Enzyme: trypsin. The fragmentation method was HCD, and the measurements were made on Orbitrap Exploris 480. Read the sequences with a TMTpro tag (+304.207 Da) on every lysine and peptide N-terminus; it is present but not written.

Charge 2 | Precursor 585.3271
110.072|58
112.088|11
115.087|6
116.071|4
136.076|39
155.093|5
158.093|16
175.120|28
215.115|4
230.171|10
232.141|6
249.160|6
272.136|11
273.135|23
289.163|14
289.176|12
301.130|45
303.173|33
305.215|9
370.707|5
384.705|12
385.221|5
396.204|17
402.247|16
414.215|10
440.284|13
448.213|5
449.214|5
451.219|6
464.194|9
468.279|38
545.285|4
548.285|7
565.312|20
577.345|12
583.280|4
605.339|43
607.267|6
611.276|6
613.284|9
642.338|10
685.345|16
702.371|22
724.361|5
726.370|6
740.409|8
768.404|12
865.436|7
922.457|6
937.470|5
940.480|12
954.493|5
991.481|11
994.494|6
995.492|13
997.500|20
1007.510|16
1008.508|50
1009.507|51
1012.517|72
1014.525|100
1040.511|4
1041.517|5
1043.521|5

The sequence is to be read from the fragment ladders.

The precursor ion (m/z 585.3271, charge 2+) has a neutral mass of 1168.640 Da.

y ladder as read from the C-terminus, with water plus a proton (19.018) as the base:
y1 175.120: +156.102 = R
y2 232.141: +57.021 = G
y3 289.163: +57.022 = G
y4 402.247: +113.084 = L/I
y5 565.312: +163.065 = Y
y6 702.371: +137.059 = H
The last y ion falls 467.28 short of MH+, which corresponds to Y with the terminal +304.21

b ions: N-terminus first, starting mass one proton (1.007):
b1 468.279: +467.272 = Y with the terminal +304.21
b2 605.339: +137.060 = H
b3 768.404: +163.065 = Y

The matching sequence is YHYLGGR, which has a calculated mass of 1168.631 Da. These steps cannot tell L from I.

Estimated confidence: very strong
Ions assigned:
175.120,y(1)
232.141,y(2)
289.163,y(3)
402.247,y(4)
565.312,y(5)
702.371,y(6)
468.279,b(1)
605.339,b(2)
768.404,b(3)
158.093,y(1)-NH3
215.115,y(2)-NH3
272.136,y(3)-NH3
385.221,y(4)-NH3
548.285,y(5)-NH3
685.345,y(6)-NH3
440.284,a(1)
577.345,a(2)
740.409,a(3)
414.215,int(HYL)
110.072,imm(H)
112.088,imm(R-NH3)
136.076,imm(Y)
305.215,whole tag